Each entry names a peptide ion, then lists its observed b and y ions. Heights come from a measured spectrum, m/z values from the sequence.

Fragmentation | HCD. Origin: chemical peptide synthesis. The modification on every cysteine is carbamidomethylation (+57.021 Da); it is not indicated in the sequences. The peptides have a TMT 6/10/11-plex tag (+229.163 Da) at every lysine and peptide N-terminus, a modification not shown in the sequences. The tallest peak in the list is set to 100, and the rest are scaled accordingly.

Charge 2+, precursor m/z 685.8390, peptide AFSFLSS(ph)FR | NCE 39
175.119	44	y1
301.207	100	b1
322.187	31	y2
448.276	19	b2
535.308	32	b3
682.376	51	b4
795.460	37	b5

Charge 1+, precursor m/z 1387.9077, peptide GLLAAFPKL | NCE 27
400.276	3	b2
513.360	7	b3
584.397	13	b4
586.413	100	y3
655.434	29	b5
733.481	31	y4
802.502	79	b6
804.518	18	y5
875.555	11	y6
899.555	2	b7
988.639	6	y7
1101.723	2	y8
1256.813	20	b8

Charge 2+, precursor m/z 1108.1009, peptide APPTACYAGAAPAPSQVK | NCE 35
301.207	52	b1
376.276	53	y1
398.260	11	b2
475.344	21	y2
596.361	7	b4
603.403	9	y3
667.398	8	b5
787.488	87	y5
827.428	14	b6
858.525	7	y6
955.577	100	y7
958.001	42	y17++
990.492	8	b7
1026.615	26	y8
1061.529	8	b8
1097.652	7	y9
1118.550	14	b9
1154.673	21	y10
1189.587	15	b10
1225.710	13	y11
1260.624	26	b11
1388.774	6	y12
1428.714	5	b13
1548.804	5	y13
1914.995	8	y17

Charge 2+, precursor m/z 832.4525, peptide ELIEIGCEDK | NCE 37
359.213	100	b1
376.276	79	y1
472.297	91	b2
491.303	19	y2
585.381	50	b3
620.345	10	y3
714.424	85	b4
780.376	11	y4
827.508	19	b5
837.397	41	y5
884.529	7	b6
950.481	23	y6
1044.560	3	b7
1079.524	16	y7
1173.602	2	b8
1192.608	9	y8
1288.629	7	b9
1305.692	7	y9

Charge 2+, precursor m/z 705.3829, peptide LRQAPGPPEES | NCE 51
106.050	29	y1
235.092	6	y2
343.254	58	b1
398.256	32	b5++
426.766	59	b6++
461.188	33	y4
475.293	25	b7++
499.355	100	b2
558.241	51	y5
627.414	32	b3
698.451	30	b4
795.504	20	b5
852.525	58	b6